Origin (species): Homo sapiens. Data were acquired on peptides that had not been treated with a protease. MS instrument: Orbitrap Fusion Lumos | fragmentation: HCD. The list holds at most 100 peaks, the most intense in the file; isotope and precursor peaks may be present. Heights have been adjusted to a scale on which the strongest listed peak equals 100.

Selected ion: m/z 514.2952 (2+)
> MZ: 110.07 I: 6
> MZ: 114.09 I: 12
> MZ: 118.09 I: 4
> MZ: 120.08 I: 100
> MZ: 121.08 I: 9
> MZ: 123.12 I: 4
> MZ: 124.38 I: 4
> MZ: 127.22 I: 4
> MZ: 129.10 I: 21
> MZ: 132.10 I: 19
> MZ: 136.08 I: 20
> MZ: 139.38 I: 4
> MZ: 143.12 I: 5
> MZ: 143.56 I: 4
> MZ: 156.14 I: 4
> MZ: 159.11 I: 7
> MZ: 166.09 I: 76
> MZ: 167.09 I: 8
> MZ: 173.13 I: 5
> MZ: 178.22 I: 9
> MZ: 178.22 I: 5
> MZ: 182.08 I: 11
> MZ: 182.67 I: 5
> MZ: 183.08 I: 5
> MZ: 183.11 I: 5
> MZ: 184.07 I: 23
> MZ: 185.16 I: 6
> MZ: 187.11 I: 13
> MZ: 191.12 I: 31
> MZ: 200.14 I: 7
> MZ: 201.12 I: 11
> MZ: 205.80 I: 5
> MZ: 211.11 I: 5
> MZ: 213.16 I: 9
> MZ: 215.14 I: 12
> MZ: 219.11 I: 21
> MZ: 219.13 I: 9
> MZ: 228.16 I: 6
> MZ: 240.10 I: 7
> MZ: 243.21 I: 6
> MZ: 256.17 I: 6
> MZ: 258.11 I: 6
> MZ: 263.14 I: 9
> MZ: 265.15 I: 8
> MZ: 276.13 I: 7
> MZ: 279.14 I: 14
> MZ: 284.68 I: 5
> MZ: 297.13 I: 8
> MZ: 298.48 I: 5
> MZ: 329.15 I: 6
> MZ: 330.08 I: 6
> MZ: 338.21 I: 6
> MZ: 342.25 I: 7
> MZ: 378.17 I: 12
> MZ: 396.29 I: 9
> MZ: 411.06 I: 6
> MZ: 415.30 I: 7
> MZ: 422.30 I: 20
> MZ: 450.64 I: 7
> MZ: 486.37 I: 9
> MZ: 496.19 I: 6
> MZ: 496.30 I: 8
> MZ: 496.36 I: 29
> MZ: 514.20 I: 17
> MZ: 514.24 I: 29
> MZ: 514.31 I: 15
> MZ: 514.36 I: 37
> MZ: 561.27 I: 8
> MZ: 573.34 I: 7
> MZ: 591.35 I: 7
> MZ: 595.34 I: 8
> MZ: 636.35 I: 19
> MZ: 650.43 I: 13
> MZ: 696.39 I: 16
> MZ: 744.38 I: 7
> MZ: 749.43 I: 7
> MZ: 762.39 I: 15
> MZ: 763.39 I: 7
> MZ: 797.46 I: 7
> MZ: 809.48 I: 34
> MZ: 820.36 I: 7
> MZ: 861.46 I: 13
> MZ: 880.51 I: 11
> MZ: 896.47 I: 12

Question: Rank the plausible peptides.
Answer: FALTKTFSL [very high, 99%]

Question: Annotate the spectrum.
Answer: Imm-F at 120.08, y7+ at 809.48, a2+ at 191.12, b2+ at 219.11, y1+ at 132.10, y6+ at 696.39, y1-H2O+ at 114.09, y8+ at 880.51, y2-H2O+ at 201.12, Imm-F iso1 at 121.08, y2+ at 219.13, y5+ at 595.34

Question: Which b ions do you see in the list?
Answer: b2.